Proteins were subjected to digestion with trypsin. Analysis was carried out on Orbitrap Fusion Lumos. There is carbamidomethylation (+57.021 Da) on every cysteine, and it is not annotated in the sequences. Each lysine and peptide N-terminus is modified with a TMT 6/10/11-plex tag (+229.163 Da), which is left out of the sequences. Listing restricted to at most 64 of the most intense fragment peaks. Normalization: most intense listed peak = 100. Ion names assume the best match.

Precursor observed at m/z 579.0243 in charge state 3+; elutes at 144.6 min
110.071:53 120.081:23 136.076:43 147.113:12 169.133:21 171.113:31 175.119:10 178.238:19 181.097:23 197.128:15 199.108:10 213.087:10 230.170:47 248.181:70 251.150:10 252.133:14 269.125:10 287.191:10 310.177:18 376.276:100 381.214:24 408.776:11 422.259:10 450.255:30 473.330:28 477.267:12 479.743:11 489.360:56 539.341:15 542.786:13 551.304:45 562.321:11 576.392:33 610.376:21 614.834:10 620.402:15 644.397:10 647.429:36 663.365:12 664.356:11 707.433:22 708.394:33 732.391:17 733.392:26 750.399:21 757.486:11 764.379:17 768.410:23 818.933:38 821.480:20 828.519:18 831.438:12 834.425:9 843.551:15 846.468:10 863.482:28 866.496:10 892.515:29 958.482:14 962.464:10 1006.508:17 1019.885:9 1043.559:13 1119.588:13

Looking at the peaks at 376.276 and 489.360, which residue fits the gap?
The step is 113.084; leucine or isoleucine (L/I) has residue mass 113.084 and matches it.

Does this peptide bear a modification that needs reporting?
Yes; oxidation on M1.

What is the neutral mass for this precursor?
Neutral mass = 3 × (m/z − 1.00728) = 1734.051 Da.

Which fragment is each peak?
120.081 imm. F, 230.170 tag ion, 376.276 y1, 489.360 y2, 576.392 y3, 644.397 b4-CH4SO, 647.429 y4, 708.394 b4, 757.486 b5-CH4SO, 821.480 b5, 828.519 b6-CH4SO, 843.551 y6, 892.515 b6

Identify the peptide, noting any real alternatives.
M(ox)FLALAPVASIK - 99%

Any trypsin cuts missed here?
It has none.

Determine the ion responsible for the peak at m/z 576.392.
m/z 576.392 is identified as y3, representing the last 3 residues (SIK), charge 1+.

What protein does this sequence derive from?
Lipase A, lysosomal acid type (LIPA, A0ABI7WC50), residues 322 to 333.

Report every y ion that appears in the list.
y1, y2, y3, y4 and y6.